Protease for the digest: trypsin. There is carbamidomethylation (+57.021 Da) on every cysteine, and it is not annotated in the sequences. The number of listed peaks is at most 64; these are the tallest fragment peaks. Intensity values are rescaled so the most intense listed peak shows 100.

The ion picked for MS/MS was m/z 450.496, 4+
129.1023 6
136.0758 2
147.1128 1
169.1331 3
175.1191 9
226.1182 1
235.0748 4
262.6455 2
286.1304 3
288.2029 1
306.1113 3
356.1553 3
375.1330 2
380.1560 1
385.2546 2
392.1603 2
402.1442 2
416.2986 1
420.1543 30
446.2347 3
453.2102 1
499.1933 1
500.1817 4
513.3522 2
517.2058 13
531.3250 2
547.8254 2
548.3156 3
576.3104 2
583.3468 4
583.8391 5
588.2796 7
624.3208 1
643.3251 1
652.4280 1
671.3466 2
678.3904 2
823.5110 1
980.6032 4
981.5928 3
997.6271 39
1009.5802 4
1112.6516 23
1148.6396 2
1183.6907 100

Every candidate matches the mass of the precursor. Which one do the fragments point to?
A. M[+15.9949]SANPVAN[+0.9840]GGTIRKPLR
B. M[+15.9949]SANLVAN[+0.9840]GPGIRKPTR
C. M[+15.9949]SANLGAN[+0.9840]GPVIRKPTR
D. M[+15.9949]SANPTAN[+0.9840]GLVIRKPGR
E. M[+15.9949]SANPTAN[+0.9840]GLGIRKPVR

It's A: M[+15.9949]SANPVAN[+0.9840]GGTIRKPLR. Matched b and y fragment ions: 11 for A, 5 for B, 4 for C, 5 for D and 5 for E.

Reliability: 0.98
Assigned peaks: 175.1191 -> y1+; 288.2029 -> y2+; 385.2546 -> y3+; 513.3522 -> y4+; 997.6271 -> y9+; 1112.6516 -> y10+; 1183.6907 -> y11+; 235.0748 -> b2+; 306.1113 -> b3+; 420.1543 -> b4+; 517.2058 -> b5+; 652.4280 -> y5-NH3+; 980.6032 -> y9-NH3+; 547.8254 -> y10-H2O++; 548.3156 -> y10-NH3++; 583.3468 -> y11-H2O++; 583.8391 -> y11-NH3++; 356.1553 -> b4-CH4SO+; 402.1442 -> b4-H2O+; 453.2102 -> b5-CH4SO+; 499.1933 -> b5-H2O+; 500.1817 -> b5-NH3+; 392.1603 -> a4+; 446.2347 -> parent-NH3++++